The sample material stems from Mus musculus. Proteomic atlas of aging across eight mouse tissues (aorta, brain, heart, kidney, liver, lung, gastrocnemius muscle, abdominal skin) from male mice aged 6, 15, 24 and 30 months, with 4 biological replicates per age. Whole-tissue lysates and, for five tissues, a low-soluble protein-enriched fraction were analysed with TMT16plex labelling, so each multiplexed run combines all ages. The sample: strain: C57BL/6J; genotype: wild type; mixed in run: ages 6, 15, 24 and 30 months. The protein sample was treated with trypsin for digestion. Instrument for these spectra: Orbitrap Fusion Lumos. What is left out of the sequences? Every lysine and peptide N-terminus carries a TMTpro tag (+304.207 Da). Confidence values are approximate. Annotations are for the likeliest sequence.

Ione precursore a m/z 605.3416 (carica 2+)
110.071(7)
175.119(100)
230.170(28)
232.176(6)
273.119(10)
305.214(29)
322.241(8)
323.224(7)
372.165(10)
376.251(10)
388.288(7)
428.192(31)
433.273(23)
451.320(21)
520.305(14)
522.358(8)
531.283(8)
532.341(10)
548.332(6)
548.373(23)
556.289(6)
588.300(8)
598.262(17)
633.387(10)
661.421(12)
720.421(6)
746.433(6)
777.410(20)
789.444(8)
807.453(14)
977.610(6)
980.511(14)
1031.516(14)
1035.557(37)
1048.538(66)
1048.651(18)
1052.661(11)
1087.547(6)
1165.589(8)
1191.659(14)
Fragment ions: [(175.119, "y1"), (777.410, "y7"), (433.273, "b1"), (520.305, "b2"), (633.387, "b3"), (720.421, "b4"), (807.453, "b5"), (1035.557, "b7"), (273.119, "y2-NH3"), (789.444, "b5-H2O"), (305.214, "cleaved tag")]
Proposed peptides: {"QSLSSIDR": 0.99}
Modified residues: only the fixed ones; Intensity explained: 41%; Organism: Mus musculus; Measured neutral mass: 1208.669 Da; Residues the ladder does not order: I6-D7